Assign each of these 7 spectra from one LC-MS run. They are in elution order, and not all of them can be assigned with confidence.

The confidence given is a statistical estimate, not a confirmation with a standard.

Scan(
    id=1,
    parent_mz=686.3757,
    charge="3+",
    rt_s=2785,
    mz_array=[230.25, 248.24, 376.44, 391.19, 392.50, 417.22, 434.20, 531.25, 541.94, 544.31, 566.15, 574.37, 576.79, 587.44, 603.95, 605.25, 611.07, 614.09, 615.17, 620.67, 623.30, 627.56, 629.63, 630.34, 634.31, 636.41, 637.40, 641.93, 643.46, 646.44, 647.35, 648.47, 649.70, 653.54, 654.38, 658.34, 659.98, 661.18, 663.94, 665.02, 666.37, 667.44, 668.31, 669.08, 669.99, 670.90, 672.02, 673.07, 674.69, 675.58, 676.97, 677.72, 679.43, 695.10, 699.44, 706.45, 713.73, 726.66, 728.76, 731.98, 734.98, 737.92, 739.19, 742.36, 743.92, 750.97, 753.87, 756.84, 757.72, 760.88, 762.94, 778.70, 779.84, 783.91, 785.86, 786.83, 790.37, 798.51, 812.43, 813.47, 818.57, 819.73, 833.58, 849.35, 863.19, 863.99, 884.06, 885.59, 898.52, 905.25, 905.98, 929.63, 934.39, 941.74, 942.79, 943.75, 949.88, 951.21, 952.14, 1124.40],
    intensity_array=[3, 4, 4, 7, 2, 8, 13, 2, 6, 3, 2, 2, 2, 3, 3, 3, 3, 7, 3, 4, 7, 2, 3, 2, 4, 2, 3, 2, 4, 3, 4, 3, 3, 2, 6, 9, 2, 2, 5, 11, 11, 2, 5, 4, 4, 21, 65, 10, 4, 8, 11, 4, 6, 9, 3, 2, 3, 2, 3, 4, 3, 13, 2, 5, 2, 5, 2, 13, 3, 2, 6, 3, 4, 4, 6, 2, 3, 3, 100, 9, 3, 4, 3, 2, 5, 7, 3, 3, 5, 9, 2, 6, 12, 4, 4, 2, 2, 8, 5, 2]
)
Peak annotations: 434.20 [b2]; 812.43 [b14²⁺ or y17²⁺]
Match: [TMT6plex]-FGPGVAFRAPSIHGGSGGR via the M+1 peak
How sure: 0.55
Neutral mass: 2056.105 Da (M+1 peak)

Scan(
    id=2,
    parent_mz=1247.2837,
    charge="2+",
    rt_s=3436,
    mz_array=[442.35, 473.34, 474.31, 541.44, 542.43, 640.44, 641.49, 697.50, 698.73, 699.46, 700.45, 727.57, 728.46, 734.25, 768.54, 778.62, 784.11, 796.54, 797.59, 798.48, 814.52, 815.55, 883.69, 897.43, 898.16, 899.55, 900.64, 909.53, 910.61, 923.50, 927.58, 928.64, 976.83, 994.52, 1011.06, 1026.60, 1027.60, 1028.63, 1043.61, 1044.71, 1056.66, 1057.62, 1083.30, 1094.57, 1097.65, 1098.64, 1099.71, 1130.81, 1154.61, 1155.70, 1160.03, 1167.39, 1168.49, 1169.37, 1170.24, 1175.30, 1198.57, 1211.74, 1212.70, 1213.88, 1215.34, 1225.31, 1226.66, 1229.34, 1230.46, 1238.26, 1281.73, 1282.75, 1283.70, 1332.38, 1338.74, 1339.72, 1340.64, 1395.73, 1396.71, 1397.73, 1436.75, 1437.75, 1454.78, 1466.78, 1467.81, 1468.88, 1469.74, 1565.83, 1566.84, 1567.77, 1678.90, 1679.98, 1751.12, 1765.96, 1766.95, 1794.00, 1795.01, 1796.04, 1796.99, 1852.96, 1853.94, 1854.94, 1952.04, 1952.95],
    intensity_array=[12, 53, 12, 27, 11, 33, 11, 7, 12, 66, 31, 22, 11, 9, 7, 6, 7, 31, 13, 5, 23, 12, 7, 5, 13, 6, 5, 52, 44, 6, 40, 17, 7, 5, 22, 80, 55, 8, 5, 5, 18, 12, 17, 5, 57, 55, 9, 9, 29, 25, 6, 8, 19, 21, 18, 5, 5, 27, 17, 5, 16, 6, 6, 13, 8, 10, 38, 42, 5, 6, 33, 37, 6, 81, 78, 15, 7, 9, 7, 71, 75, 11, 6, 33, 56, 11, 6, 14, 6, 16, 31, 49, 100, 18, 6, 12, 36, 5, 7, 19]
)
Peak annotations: 442.35 [b2]; 473.34 [y2]; 474.31 [y2 M+1]; 541.44 [b3]; 542.43 [b3 M+1]; 640.44 [b4]; 641.49 [b4 M+1]; 699.46 [y4 or a5]; 727.57 [b5]; 728.46 [b5 M+1]; 796.54 [b6-H2O]; 797.59 [b6-H2O M+1]; 814.52 [b6]; 815.55 [b6 M+1]; 883.69 [y13²⁺]; 899.55 [a7]; 909.53 [b7-H2O]; 927.58 [b7]; 928.64 [b7 M+1]; 1026.60 [b8]; 1027.60 [b8 M+1]; 1056.66 [y5]; 1057.62 [y5 M+1]; 1097.65 [b9]; 1154.61 [b10]; 1155.70 [b10 M+1]; 1211.74 [b11]; 1212.70 [b11 M+1]; 1281.73 [y7]; 1338.74 [y8]; 1395.73 [y9]; 1396.71 [y9 M+1]; 1436.75 [b13]; 1466.78 [y10]; 1467.81 [y10 M+1]; 1565.83 [y11]; 1678.90 [y12]; 1765.96 [y13]; 1794.00 [b14]; 1852.96 [y14]; 1952.04 [y15]
Match: [TMT6plex]-VLVVSSIVAGGPQK[TMT6plex]PEPK[TMT6plex] via the M+1 peak
How sure: 0.98
Calculated monoisotopic mass: 2491.5346 Da; Protein's organism: Mus musculus; Neutral mass: 2492.553 Da (M+1 peak)

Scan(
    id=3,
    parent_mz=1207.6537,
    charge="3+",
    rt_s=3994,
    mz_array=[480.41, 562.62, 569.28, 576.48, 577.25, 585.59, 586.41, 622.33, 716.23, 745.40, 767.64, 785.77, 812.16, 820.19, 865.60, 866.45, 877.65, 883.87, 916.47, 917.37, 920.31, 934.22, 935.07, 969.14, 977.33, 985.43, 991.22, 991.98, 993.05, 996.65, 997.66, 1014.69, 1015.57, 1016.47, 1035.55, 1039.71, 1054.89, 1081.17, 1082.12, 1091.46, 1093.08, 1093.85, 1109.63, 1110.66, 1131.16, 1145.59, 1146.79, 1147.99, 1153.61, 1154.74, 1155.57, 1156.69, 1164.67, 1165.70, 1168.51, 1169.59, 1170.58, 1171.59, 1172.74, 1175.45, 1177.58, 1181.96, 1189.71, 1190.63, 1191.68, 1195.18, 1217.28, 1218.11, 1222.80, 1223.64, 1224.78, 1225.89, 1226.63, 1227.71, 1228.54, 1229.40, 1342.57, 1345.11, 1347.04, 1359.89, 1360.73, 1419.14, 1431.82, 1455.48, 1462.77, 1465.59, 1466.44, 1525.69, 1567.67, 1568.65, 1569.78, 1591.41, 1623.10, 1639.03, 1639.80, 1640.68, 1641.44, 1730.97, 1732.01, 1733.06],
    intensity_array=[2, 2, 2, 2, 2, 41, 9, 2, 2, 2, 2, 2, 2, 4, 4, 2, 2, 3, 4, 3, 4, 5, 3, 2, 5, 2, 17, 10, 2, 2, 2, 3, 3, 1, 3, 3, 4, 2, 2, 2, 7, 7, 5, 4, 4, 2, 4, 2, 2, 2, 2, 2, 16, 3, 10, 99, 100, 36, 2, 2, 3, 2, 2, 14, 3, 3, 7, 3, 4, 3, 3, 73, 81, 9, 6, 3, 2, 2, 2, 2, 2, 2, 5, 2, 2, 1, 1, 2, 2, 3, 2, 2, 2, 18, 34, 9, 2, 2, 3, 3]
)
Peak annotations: 585.59 [y7²⁺]; 916.47 [y5]; 917.37 [y5 M+1]; 991.22 [b15²⁺]; 1039.71 [b16²⁺]; 1109.63 [b8]; 1110.66 [b8 M+1]; 1168.51 [b19²⁺]; 1169.59 [y7]; 1222.80 [b9]; 1223.64 [b9 M+1]; 1225.89 [b20²⁺]; 1639.03 [y26²⁺ or y12]
Match: [TMT6plex]-IPEQSVLLLHAC[Nethylmaleimide]AHNPTGVDPRPEQWK[TMT6plex] via the M+2 peak
How sure: 0.50
Other contenders: [TMT6plex]-IPEQSVLLLHAC[Nethylmaleimide]AHN[Deamidated]PTGVDPRPEQWK[TMT6plex] via the M+1 peak (0.25); [TMT6plex]-IPEQSVLLLHAC[Nethylmaleimide]AHNPTGVDPRPEQ[Deamidated]WK[TMT6plex] via the M+1 peak (0.20)
The 1 Da shift has two readings: isotope or deamidation.
Protein's organism: Mus musculus; Neutral mass: 3619.939 Da (M+2 peak)

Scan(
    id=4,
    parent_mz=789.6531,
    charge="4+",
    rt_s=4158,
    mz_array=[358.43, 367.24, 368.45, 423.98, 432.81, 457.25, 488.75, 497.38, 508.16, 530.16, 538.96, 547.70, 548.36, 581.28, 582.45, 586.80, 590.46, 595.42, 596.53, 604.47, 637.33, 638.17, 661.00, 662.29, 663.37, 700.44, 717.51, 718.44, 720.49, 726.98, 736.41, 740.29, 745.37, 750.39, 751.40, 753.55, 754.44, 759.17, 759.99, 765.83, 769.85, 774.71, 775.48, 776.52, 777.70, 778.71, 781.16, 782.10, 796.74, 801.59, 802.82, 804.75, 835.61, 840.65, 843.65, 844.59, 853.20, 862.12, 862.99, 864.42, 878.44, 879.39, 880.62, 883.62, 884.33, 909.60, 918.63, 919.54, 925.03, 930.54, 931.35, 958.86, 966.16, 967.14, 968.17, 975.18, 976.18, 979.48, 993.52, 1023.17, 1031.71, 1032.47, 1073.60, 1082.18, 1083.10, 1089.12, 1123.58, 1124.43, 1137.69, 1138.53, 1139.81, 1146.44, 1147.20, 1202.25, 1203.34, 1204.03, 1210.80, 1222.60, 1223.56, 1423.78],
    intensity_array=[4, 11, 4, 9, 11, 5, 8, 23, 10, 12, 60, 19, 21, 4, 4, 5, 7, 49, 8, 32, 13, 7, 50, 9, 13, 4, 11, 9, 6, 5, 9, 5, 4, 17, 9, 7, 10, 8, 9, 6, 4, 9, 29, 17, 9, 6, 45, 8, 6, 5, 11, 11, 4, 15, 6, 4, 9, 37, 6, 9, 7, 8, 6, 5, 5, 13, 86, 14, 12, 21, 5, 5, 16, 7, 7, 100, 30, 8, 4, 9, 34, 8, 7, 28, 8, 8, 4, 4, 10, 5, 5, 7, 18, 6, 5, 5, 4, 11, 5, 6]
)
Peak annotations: 367.24 [b1]; 432.81 [b6²⁺]; 497.38 [b7²⁺]; 508.16 [y3]; 547.70 [b8²⁺]; 604.47 [b9²⁺]; 637.33 [y4]; 638.17 [y4 M+1]; 661.00 [b10²⁺]; 717.51 [b11²⁺]; 736.41 [b5]; 750.39 [y5]; 751.40 [y5 M+1]; 804.75 [y12²⁺]; 840.65 [b20³⁺]; 843.65 [b13²⁺]; 862.12 [y13²⁺]; 864.42 [b6]; 878.44 [y6]; 909.60 [y14-H2O²⁺]; 918.63 [y14²⁺]; 966.16 [y15-H2O²⁺]; 975.18 [y15²⁺]; 979.48 [y7]; 993.52 [b7]; 1031.71 [y16²⁺]; 1082.18 [y17²⁺]; 1089.12 [b17²⁺]; 1137.69 [y18-H2O²⁺]; 1139.81 [b18²⁺]; 1210.80 [y19²⁺]; 1222.60 [y9]; 1223.56 [y9 M+1]
Match: [TMT6plex]-HPNGTQETILLN[Deamidated]HTFNETQIEWFR
How sure: 0.65
Other contenders: [TMT6plex]-HPNGTQETILLNHTFN[Deamidated]ETQIEWFR (0.30)
These differ only in where the modification sits.
Protein's organism: Mus musculus; Neutral mass: 3154.583 Da

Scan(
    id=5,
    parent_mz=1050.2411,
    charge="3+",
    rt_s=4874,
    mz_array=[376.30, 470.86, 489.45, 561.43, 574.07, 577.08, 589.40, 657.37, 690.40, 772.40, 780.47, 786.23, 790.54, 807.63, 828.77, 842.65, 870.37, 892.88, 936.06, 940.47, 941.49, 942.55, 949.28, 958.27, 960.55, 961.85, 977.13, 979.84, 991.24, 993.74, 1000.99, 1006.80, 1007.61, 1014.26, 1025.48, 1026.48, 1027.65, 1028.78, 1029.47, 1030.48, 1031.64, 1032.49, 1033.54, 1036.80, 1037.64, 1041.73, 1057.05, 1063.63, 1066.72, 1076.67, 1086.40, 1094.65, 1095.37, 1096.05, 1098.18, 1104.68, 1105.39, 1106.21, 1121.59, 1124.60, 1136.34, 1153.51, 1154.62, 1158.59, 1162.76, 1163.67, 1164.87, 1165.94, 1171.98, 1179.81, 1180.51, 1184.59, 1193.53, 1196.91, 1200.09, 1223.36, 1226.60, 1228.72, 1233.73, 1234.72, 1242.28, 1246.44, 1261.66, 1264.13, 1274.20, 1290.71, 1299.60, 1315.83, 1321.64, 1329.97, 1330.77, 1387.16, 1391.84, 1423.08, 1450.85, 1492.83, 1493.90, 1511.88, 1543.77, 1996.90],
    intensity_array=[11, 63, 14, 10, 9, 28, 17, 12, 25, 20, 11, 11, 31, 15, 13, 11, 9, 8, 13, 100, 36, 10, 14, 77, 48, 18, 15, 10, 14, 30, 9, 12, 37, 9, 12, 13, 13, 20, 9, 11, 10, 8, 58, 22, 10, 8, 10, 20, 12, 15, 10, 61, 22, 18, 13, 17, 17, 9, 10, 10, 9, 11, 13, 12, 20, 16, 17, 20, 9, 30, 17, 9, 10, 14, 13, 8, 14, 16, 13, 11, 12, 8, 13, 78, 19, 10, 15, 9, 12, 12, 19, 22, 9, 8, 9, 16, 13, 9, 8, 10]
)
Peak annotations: 376.30 [y1]; 470.86 [b7²⁺]; 489.45 [y2]; 577.08 [b9²⁺]; 657.37 [b4]; 690.40 [b11²⁺]; 790.54 [y5]; 828.77 [b13²⁺]; 940.47 [b7]; 958.27 [b16²⁺]; 960.55 [y7]; 993.74 [b17²⁺]; 1094.65 [b19²⁺]; 1104.68 [y19²⁺]; 1162.76 [y9]; 1163.67 [y9 M+1]; 1179.81 [b21²⁺]; 1223.36 [b22²⁺]; 1233.73 [y10]; 1234.72 [y10 M+1]; 1246.44 [y22²⁺]; 1290.71 [y11]; 1387.16 [b25²⁺]; 1391.84 [y12]; 1492.83 [y13]; 1493.90 [y13 M+1]
Match: [TMT6plex]-RDGVPADPDNIYLTTGASDGISTILK[TMT6plex] via the M+1 peak
How sure: 0.70
Other contenders: [TMT6plex]-RDGVPADPDN[Deamidated]IYLTTGASDGISTILK[TMT6plex] (0.10)
The 1 Da shift has two readings: isotope or deamidation.
Neutral mass: 3147.701 Da (M+1 peak)

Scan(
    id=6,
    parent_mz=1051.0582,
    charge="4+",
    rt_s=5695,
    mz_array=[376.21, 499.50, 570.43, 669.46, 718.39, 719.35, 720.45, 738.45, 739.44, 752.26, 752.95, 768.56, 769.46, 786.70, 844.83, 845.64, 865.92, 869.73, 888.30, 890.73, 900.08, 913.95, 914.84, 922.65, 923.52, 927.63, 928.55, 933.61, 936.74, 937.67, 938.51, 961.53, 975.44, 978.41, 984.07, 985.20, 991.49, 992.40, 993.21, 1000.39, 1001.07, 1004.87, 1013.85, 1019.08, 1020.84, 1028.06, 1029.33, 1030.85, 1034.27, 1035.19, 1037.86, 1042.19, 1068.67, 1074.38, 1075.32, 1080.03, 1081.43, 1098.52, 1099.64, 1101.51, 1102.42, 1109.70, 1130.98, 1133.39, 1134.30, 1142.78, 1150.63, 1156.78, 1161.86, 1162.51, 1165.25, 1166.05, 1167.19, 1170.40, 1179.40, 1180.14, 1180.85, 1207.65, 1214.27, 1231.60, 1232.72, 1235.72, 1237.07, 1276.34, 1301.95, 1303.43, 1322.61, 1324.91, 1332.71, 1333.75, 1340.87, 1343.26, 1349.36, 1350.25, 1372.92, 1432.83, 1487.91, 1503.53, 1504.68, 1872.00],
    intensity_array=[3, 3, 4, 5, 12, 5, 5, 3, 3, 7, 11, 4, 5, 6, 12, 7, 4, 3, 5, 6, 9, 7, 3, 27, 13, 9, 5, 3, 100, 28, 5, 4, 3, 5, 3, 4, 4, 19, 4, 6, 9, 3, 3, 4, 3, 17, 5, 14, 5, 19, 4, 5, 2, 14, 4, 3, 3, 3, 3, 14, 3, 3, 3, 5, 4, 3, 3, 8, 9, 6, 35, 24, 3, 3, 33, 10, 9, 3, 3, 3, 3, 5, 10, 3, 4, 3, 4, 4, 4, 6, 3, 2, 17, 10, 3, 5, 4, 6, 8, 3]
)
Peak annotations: 376.21 [y1]; 718.39 [b4]; 719.35 [b4 M+1]; 844.83 [y11²⁺]; 900.08 [y20³⁺]; 922.65 [b13²⁺]; 936.74 [y13²⁺]; 961.53 [b6]; 1035.19 [y23³⁺]; 1074.38 [y15²⁺]; 1098.52 [b7]; 1101.51 [b16²⁺]; 1161.86 [y26³⁺]; 1165.25 [b17²⁺]; 1179.40 [y17²⁺]; 1349.36 [y20²⁺ or b21²⁺]; 1372.92 [y8]; 1872.00 [y13]
Match: [TMT6plex]-FILDGWHEM[Oxidation]EPENPLFQPSPSMNNLVAQK[TMT6plex]K[TMT6plex] via the M+1 peak
How sure: 0.25
Other contenders: [TMT6plex]-FILDGWHEM[Oxidation]EPEN[Deamidated]PLFQPSPSMNNLVAQK[TMT6plex]K[TMT6plex] (0.10)
The 1 Da shift has two readings: isotope or deamidation.
Neutral mass: 4200.204 Da (M+1 peak)

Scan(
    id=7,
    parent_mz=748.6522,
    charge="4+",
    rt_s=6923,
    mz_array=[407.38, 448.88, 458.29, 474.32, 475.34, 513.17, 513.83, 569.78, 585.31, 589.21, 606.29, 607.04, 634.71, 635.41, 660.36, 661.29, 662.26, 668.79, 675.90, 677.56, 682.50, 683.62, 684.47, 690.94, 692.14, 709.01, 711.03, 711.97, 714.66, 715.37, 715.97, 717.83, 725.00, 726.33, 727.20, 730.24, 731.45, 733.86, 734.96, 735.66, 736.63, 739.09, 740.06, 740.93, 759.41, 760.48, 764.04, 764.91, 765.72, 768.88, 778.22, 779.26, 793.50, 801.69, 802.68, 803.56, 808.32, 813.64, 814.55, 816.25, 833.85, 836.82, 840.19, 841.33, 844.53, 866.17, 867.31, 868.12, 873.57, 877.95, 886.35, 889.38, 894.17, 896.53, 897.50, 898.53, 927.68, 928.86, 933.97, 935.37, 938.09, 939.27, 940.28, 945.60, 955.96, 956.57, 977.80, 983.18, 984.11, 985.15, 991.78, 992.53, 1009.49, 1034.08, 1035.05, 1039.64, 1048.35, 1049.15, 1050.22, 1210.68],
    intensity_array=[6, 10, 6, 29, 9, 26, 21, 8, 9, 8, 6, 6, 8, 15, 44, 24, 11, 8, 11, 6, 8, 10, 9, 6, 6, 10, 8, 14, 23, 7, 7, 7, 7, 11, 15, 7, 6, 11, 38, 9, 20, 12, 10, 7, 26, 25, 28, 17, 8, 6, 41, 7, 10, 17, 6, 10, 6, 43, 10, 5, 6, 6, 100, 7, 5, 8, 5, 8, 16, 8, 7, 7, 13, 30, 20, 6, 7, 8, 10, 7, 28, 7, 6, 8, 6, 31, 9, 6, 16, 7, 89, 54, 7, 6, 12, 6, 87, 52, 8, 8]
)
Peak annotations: 448.88 [y8²⁺]; 474.32 [y4]; 475.34 [y4 M+1]; 660.36 [y6]; 661.29 [y6 M+1]; 683.62 [y12²⁺]; 714.66 [b11²⁺]; 759.41 [y7]; 764.04 [b12²⁺]; 813.64 [b13²⁺]; 896.53 [y8]; 897.50 [y8 M+1]; 927.68 [b14²⁺]; 955.96 [b15²⁺]; 991.78 [b16²⁺]; 1048.35 [b17²⁺]
Match: [TMT6plex]-VQAERPDTMLGVVC[Nethylmaleimide]GALHVADVSLR via the M+1 peak
How sure: 0.70
Other contenders: [TMT6plex]-VQ[Deamidated]AERPDTMLGVVC[Nethylmaleimide]GALHVADVSLR (0.20)
The 1 Da shift has two readings: isotope or deamidation.
Protein's organism: Mus musculus; Neutral mass: 2990.580 Da (M+1 peak)

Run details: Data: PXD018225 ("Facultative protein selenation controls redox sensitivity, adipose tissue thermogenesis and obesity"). The biological material was derived from Mus musculus. Proteolysis was carried out with trypsin. Run on LTQ Orbitrap Velos, fragmented with CID. MS2 resolution: low (0.5 m/z tolerance).